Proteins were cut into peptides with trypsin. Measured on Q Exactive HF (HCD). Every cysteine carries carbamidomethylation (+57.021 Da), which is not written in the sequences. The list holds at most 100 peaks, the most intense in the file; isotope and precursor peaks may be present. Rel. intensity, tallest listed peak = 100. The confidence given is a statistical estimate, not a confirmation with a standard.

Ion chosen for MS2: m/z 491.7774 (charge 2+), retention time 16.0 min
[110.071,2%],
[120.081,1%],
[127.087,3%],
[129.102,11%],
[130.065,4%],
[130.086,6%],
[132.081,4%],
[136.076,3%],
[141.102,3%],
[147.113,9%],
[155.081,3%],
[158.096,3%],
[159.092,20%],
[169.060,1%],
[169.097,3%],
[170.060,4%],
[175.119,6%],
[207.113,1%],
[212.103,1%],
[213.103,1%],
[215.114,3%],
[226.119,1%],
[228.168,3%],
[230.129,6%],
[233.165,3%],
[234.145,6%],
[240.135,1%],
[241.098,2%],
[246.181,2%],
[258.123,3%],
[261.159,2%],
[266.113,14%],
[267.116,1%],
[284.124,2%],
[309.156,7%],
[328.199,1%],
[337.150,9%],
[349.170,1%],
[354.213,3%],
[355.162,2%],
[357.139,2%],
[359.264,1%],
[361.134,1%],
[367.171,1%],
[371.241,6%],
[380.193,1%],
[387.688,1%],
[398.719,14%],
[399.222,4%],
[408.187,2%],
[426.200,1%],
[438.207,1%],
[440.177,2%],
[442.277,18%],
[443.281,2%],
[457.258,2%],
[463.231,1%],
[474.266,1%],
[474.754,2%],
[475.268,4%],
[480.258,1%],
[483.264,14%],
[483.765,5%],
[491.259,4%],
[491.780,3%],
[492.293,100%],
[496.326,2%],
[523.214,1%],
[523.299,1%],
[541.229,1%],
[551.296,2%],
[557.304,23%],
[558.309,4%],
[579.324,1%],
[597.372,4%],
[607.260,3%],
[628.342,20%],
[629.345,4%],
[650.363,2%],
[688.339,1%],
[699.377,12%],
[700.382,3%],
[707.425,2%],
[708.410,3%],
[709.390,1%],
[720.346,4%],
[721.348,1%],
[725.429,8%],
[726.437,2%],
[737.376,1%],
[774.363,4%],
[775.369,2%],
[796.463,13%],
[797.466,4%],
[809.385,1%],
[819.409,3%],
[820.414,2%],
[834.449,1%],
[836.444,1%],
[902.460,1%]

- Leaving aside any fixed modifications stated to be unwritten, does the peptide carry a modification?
  No, there is none to report.

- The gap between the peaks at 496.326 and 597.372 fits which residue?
  The difference is 101.046, which corresponds to threonine (T), residue mass 101.048.

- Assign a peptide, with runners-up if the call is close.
  WAQTHLVK 99%

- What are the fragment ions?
  W immonium = 159.092; prec-NH3^2+ = 483.264; y7 = 796.463; y1-H2O = 129.102; y1 = 147.113; y6 = 725.429; a2 = 230.129; y1-NH3 = 130.086; prec-NH3^2+ isotope = 483.765; b6-NH3 = 720.346; y7 isotope = 797.466; y5 = 597.372; b5-NH3 = 607.260; b2 = 258.123; y2-H2O = 228.168; b7-NH3 = 819.409; y6-NH3 = 708.410; y6-H2O^2+ = 354.213; prec^2+ = 491.780; y4 = 496.326; y6 isotope = 726.437; y2 = 246.181; H immonium = 110.071; y6-H2O = 707.425; b7-NH3 isotope = 820.414; internal AQTH = 438.207; y3 = 359.264; b6 = 737.376; b7 = 836.444; internal QTHL = 480.258; internal QTH = 367.171; b6-NH3 isotope = 721.348

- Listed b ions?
  b2, b6 and b7.

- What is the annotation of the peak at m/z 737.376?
  Peak at m/z 737.376, assigned b6: the first 6 residues (WAQTHL), charge 1+.